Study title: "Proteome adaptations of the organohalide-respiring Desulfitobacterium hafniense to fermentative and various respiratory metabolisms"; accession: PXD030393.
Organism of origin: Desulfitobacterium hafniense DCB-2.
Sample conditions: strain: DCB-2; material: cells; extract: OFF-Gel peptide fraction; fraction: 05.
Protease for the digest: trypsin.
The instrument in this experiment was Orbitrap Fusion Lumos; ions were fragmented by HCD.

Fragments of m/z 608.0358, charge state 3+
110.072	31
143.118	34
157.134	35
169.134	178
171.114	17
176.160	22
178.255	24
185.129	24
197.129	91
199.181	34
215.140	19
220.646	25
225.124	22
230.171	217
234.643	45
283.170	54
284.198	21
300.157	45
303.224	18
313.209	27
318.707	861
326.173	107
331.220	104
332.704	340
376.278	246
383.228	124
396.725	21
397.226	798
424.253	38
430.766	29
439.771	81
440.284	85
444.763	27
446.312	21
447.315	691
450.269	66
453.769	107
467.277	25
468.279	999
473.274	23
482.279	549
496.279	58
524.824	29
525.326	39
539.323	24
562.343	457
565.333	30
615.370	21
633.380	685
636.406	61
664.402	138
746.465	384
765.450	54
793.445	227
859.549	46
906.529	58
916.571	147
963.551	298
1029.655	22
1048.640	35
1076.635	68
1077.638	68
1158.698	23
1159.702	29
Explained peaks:
mz,ion
376.278,y1
447.315,y2
562.343,y3
633.380,y4
746.465,y5
859.549,y6
916.571,y7
1029.655,y8
1158.698,y9
331.220,b1
468.279,b2
234.643,b2++
565.333,b3
283.170,b3++
664.402,b4
332.704,b4++
793.445,b5
397.226,b5++
906.529,b6
453.769,b6++
963.551,b7
482.279,b7++
1076.635,b8
615.370,y4-H2O
450.269,b2-H2O
444.763,b6-H2O++
473.274,b7-H2O++
303.224,a1
440.284,a2
636.406,a4
765.450,a5
1048.640,a8
143.118,internal IG-CO
157.134,internal IA-CO
169.134,internal PV-CO
171.114,internal IG
185.129,internal IA
197.129,internal PV
284.198,internal IGI
300.157,internal EIG
326.173,internal PVE
496.279,internal PVEIG
110.072,H immonium
230.171,cleaved tag
1077.638,b8 iso1
1159.702,y9 iso1
Candidates:
1. (+229.16)-THPVEIGIIADAK(+229.16) [99%]
Elemental formula: C77[13C]8H142N18[15N]2O23 | Mass error: +4.9 ppm | Backbone bonds with an ion: 12 of 12 | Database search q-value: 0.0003 | Protein's organism: Desulfitobacterium hafniense